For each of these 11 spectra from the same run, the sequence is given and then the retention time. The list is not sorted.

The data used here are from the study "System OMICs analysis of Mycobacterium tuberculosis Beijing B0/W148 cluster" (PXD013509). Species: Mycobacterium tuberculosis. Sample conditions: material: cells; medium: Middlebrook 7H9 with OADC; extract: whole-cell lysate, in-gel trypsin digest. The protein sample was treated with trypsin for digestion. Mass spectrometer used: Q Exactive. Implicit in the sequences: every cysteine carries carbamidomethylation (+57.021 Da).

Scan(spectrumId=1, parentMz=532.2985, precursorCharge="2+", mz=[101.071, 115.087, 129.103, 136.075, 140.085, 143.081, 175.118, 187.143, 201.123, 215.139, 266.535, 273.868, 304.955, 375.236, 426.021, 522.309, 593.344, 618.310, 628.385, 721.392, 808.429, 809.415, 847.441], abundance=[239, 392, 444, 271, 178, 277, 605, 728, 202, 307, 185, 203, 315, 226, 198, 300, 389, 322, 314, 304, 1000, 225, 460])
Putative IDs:
  AALSQAFTVR, probability 99%
Identified fragments: imm. Q (101.071), a2 (115.087), b2 (143.081), y1 (175.118), int. LS (201.123), y3 (375.236), y4 (522.309), y5 (593.344), y6 (721.392), y7 (808.429)
Recorded at 37.0 min

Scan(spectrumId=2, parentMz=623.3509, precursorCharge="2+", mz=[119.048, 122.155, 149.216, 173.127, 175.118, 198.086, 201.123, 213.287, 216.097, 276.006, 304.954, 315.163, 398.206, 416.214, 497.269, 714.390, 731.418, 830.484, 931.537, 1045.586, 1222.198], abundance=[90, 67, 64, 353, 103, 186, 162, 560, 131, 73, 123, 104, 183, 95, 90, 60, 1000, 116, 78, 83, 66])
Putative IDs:
  SLNTVPFQIAR, probability 99%
Identified fragments: a2 (173.127), y1 (175.118), int. NT-H2O (198.086), b2 (201.123), int. NT (216.097), b3 (315.163), b4-H2O (398.206), b4 (416.214), b5-H2O (497.269), y6-NH3 (714.390), y6 (731.418), y7 (830.484), y8 (931.537), y9 (1045.586)
Recorded at 47.1 min

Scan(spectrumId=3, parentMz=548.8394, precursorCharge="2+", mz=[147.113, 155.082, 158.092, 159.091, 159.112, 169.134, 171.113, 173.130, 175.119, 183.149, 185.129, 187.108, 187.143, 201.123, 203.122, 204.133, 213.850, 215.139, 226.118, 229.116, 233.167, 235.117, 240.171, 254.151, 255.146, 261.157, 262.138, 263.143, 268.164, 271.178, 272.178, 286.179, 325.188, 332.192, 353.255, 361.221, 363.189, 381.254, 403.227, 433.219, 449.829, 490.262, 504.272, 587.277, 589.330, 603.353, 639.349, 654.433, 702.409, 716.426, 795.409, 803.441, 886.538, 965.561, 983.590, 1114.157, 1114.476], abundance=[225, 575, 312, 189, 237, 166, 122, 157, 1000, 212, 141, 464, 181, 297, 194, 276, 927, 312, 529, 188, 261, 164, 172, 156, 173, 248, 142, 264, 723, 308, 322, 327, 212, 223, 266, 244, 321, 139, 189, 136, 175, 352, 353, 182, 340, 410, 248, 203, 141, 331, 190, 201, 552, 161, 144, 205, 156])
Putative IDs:
  LPGLLVTAGAGK, probability 99%
Identified fragments: y1 (147.113), a2 (183.149), y2-NH3 (187.108), y2 (204.133), a3 (240.171), b3 (268.164), y4 (332.192), a4 (353.255), b4 (381.254), y5 (403.227), y6 (504.272), y7 (603.353), y8 (716.426), y10 (886.538), y11-H2O (965.561), y11 (983.590)
Recorded at 46.7 min

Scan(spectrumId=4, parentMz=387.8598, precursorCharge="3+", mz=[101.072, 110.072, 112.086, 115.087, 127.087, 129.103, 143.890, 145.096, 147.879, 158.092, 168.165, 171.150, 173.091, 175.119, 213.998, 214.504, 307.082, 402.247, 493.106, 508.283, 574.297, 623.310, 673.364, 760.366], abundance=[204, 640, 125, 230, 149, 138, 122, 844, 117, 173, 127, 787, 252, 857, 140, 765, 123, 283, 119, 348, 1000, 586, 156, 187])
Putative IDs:
  TAAGTHDYAVR, probability 99%
Identified fragments: imm. H (110.072), imm. R-NH3 (112.086), a2 (145.096), y1-NH3 (158.092), b2 (173.091), y1 (175.119), y4 (508.283), y5 (623.310), y6 (760.366)
Recorded at 13.6 min

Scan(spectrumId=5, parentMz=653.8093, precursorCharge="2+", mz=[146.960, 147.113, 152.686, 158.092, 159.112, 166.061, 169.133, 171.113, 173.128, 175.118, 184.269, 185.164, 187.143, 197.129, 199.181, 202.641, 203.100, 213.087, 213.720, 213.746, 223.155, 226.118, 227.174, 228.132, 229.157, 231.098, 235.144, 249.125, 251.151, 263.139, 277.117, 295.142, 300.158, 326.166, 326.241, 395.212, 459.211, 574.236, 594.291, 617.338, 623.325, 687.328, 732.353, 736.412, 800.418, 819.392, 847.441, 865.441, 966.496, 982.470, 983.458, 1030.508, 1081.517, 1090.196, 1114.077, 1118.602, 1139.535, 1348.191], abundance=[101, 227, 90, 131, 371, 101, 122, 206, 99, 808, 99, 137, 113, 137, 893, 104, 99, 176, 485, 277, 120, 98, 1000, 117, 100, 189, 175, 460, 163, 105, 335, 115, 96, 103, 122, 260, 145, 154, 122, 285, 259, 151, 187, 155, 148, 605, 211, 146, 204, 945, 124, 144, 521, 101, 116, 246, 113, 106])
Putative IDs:
  FETELLDHM(ox)R, probability 98%
Identified fragments: y1-NH3 (158.092), y1 (175.118), a2 (249.125), b2 (277.117), y3-CH4SO (395.212), y3 (459.211), y4 (574.236), y5-CH4SO (623.325), y5 (687.328), y6-CH4SO (736.412), y6 (800.418), y8-CH4SO (966.496), y8 (1030.508)
Recorded at 33.2 min

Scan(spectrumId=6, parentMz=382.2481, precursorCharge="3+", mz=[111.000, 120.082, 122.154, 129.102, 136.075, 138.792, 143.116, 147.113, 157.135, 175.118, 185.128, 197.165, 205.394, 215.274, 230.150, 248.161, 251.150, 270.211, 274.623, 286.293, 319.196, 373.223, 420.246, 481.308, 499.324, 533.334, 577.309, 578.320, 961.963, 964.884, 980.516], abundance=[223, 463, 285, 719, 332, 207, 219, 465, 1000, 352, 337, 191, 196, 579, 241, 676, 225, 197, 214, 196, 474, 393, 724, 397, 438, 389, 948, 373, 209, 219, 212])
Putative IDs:
  KLGVTILTATK, probability 99%
Identified fragments: y1-H2O (129.102), y1 (147.113), y2-H2O (230.150), y2 (248.161), y3 (319.196), y4 (420.246), b5 (499.324), y5 (533.334)
Recorded at 31.4 min

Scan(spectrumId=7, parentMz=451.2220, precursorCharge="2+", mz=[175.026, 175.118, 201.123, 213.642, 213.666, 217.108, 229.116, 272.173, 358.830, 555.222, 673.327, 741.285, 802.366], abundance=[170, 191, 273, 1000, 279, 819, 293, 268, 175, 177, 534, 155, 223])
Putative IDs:
  VEANSEPR, probability 99%
Identified fragments: y1 (175.118), a2 (201.123), b2 (229.116), y2 (272.173), y6 (673.327), y7 (802.366)
Recorded at 10.9 min

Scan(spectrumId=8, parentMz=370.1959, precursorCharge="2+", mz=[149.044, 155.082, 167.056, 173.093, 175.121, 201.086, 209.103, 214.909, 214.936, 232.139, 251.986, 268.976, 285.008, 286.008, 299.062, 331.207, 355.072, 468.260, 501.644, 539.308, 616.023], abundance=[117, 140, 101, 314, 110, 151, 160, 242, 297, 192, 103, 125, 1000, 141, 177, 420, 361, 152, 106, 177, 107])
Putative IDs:
  AEAHVGR, probability 99%
Identified fragments: a2 (173.093), y1 (175.121), b2 (201.086), y2 (232.139), y3 (331.207), y4 (468.260), y5 (539.308)
Recorded at 10.6 min

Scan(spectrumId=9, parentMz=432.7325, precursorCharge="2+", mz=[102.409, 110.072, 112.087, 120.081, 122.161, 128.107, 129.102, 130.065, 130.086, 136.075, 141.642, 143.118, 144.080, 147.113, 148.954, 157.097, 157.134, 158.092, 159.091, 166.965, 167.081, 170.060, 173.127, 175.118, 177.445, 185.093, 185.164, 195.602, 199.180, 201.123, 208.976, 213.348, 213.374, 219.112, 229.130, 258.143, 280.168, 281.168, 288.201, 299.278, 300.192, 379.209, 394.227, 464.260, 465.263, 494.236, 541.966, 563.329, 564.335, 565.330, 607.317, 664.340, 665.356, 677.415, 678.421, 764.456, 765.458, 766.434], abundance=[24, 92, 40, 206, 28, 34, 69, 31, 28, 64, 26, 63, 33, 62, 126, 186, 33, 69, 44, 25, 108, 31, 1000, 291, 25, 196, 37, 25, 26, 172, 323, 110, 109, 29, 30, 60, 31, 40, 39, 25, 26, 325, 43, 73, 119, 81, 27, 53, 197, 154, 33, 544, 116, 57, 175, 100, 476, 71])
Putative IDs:
  SLGLDGFR, probability 99%
Identified fragments: imm. R-NH3 (112.087), imm. F (120.081), y1-NH3 (158.092), a2 (173.127), y1 (175.118), b2 (201.123), b3 (258.143), y3 (379.209), y4 (494.236), y5 (607.317), y6 (664.340)
Recorded at 39.0 min

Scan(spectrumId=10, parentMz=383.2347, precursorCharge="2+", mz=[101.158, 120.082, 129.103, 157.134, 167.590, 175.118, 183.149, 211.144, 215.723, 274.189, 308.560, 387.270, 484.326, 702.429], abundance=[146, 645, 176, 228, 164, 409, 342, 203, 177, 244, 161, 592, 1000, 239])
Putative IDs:
  (pyro)-QAVPLVR, probability 99%
Identified fragments: y1 (175.118), int. PL-CO (183.149), int. PL (211.144), y2 (274.189), y3 (387.270), y4 (484.326)
Recorded at 34.6 min

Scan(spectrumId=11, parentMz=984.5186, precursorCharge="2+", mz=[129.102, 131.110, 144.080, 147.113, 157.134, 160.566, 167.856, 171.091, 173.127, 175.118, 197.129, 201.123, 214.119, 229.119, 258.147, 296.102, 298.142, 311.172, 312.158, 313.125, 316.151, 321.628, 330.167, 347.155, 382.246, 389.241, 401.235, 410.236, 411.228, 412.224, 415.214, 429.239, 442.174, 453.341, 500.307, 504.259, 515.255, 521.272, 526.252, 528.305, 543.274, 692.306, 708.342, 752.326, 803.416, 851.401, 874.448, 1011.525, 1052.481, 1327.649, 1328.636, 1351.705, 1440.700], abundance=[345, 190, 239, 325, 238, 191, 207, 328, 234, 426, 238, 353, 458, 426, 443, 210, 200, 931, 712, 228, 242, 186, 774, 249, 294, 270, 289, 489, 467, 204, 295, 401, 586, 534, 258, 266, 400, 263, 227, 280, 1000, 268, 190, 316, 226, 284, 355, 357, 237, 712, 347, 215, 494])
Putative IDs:
  LDTVVISTQHAADIDLEK, probability 99%
Identified fragments: y1-H2O (129.102), y1 (147.113), a2 (201.123), b2 (229.119), y2-H2O (258.147), int. DTV-H2O (298.142), b3-H2O (312.158), int. DTV (316.151), b3 (330.167), y3 (389.241), b4-H2O (411.228), b4 (429.239), a5 (500.307), y4 (504.259), b5 (528.305), y7 (803.416), y8 (874.448), y9 (1011.525), y12 (1327.649), b13 (1351.705)
Recorded at 41.9 min